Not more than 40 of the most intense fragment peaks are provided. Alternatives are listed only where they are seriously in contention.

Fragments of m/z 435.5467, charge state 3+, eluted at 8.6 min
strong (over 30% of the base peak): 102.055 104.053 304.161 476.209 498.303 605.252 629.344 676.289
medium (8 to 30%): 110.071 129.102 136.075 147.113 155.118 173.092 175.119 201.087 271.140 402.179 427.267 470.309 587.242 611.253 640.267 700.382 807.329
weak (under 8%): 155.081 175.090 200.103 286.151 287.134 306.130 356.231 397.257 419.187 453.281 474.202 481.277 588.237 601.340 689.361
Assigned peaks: 175.119 is y1, 304.161 is y2, 419.187 is y3, 476.209 is y4, 605.252 is y5, 676.289 is y6, 807.329 is y7, 356.231 is b3, 427.267 is b4, 498.303 is b5, 629.344 is b6, 700.382 is b7, 286.151 is y2-H2O, 287.134 is y2-NH3, 587.242 is y5-H2O, 481.277 is b5-NH3, 470.309 is a5, 173.092 is int(AE-CO), 200.103 is int(QA), 201.087 is int(AE), 271.140 is int(QAA), 402.179 is int(QAAM), 102.055 is imm(E), 104.053 is imm(M)
Putative peptide: KVQAAMAEGDER - 99%
Modifications: none
Elemental formula: C52H89N17O20S
Monoisotopic mass: 1303.6190 Da
Precursor mass error: -0.6 ppm
Matched intensity: 85%
Source protein: ROK family protein (Amuc_0590, B2UPF0)
Observed mass: 1303.618 Da

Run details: The biological material was derived from Akkermansia muciniphila ATCC BAA-835. Recorded for this sample: strain: MucT (ATCC BAA-835); material: cells; medium: basal medium; treatment: vehicle control; time: 12 h. The digest was prepared with trypsin. Spectra were acquired by HCD fragmentation; the instrument was Orbitrap Exploris 480.